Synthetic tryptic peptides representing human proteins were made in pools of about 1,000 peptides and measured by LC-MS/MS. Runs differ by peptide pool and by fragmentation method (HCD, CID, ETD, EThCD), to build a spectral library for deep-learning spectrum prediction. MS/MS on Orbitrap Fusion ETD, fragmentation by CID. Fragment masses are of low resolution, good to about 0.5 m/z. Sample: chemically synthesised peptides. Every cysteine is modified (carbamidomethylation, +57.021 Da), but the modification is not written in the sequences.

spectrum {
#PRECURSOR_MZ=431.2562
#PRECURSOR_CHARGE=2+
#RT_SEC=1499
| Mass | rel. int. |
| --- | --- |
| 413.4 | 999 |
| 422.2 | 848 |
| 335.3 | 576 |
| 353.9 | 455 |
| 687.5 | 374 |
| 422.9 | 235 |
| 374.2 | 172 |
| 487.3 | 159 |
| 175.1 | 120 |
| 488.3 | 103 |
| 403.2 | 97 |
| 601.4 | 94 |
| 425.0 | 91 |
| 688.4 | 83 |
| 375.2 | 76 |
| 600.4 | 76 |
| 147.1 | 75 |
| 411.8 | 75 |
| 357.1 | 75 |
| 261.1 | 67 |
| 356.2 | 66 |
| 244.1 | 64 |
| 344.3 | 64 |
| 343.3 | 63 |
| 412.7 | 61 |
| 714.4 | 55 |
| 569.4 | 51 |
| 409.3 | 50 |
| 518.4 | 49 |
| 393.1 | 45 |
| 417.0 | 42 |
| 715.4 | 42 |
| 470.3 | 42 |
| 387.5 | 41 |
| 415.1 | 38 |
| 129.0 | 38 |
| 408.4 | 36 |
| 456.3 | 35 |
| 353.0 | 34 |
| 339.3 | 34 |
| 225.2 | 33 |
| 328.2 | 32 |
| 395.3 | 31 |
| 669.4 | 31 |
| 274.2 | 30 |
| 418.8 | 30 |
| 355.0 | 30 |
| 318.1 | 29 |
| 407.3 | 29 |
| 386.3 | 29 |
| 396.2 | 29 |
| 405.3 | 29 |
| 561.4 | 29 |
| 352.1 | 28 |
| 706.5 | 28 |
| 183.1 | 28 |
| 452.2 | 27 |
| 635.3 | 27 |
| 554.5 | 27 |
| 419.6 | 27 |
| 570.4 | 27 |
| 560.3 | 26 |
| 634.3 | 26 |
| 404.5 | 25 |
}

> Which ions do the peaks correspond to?
  261.1 y2 +NK
  374.2 y3 +I
  487.3 y4 +L
  600.4 y5 +L
  687.5 y6 +S
  175.1 b2 +SS
  488.3 b5 +SLL
  601.4 b6 +I
  669.4 y6-H2O
  335.3 y6-H2O++
  422.2 prec-H2O++
  688.4 y6 M+1

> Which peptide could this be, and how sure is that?
1) SSSLLINK [0.99]